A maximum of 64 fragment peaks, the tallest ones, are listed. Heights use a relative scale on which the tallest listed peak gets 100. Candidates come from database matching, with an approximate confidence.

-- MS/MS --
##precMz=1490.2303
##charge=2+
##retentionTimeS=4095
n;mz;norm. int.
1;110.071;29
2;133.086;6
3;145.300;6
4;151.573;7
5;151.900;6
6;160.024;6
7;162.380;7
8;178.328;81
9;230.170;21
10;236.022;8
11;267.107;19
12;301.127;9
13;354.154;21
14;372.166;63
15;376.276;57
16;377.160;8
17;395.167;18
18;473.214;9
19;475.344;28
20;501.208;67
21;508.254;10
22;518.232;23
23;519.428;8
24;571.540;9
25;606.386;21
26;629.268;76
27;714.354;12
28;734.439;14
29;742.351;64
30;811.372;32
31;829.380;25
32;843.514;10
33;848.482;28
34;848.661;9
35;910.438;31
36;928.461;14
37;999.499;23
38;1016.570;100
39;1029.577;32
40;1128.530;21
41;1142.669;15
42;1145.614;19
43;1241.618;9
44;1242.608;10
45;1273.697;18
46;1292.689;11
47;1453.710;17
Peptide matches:
* AYHEQLSVAEITNAC(+57.02)FEPANQMVK(+229.16)	99%
Modifications: carbamidomethylation on C15 and a TMT 6/10/11-plex tag on K24
Formula: C127[13C]4H204N33[15N]O41S2
Calculated monoisotopic mass: 2978.4469 Da
Precursor error: -0.3 ppm
Cleavages seen: 17 of 23
Order not fixed by the main ion series: A1-H3, T12-C15, P18-A19
Identified fragments:
immonium H	110.07
tag ion	230.17
HE internal	267.11
YH internal	301.13
b3-H2O	354.15
b3	372.17
y1	376.28
HEQ internal	395.17
a4	473.21
y2	475.34
b4	501.21
HEQL internal	508.25
y3	606.39
b5	629.27
a6	714.35
y4	734.44
b6	742.35
b7-H2O	811.37
b7	829.38
y5	848.48
b8-H2O	910.44
b8	928.46
b9	999.50
y7	1016.57
b10	1128.53
y8	1145.61
b11	1241.62
y9	1292.69

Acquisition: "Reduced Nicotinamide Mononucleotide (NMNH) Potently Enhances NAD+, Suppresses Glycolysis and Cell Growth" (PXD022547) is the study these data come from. The material is from Homo sapiens. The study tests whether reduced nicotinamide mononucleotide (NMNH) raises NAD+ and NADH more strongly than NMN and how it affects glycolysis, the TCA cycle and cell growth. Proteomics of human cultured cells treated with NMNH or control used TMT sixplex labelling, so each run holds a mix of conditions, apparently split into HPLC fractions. Experimental condition: material: cultured cells. Digestion of the proteins employed trypsin. MS/MS on Orbitrap Fusion Lumos, fragmentation by HCD.